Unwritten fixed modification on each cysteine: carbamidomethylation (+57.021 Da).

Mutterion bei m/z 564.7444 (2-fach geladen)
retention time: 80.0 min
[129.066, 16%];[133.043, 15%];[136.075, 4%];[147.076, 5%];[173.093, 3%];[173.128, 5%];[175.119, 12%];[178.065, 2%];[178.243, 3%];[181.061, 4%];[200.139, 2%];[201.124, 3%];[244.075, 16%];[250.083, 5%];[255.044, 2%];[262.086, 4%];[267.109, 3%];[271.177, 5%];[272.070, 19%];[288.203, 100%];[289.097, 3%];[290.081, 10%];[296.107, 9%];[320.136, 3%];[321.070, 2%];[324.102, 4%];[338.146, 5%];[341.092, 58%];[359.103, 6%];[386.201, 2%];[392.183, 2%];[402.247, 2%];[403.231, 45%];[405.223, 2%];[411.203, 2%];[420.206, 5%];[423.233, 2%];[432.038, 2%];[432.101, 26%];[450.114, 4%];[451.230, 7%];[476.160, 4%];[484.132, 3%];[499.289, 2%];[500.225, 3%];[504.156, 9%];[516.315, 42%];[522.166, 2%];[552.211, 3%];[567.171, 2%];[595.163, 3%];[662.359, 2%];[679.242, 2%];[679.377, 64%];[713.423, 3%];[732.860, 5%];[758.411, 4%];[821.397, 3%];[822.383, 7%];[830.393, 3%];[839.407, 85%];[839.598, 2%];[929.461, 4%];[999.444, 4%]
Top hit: ECCYIDLR (0.99)
Modifications: only the fixed ones
Molecular formula: C46H73N13O16S2
Mass error: +0.2 ppm
Intensity explained: 71%
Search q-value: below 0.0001
Measured neutral mass: 1127.474 Da
What each peak is:
288.203,y2
839.407,y6
679.377,y5
403.231,y3
516.315,y4
432.101,b3-H2O
272.070,b2-H2O
133.043,Imm-C(cam)
175.119,y1
290.081,b2
296.107,internal CY-CO
822.383,y6-NH3
420.206,y6^2+
271.177,y2-NH3
136.075,Imm-Y
324.102,internal CY
450.114,b3
999.444,y7
262.086,a2
500.225,y7^2+
552.211,internal CYID
821.397,y6-H2O
484.132,internal CCY
595.163,b4-H2O
386.201,y3-NH3
321.070,internal CC
662.359,y5-NH3
392.183,internal YID
411.203,y6-H2O^2+
499.289,y4-NH3

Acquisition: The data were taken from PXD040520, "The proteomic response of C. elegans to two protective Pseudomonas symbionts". Sample species: Caenorhabditis elegans. Sample details: material: whole body; genotype: wild type; treatment: Escherichia coli OP50 (control); time: 12 h post L4 (young adult); medium: peptone-free medium plates. The protein sample was treated with trypsin for digestion. The fragmentation method was HCD, and the measurements were made on Orbitrap Fusion Lumos.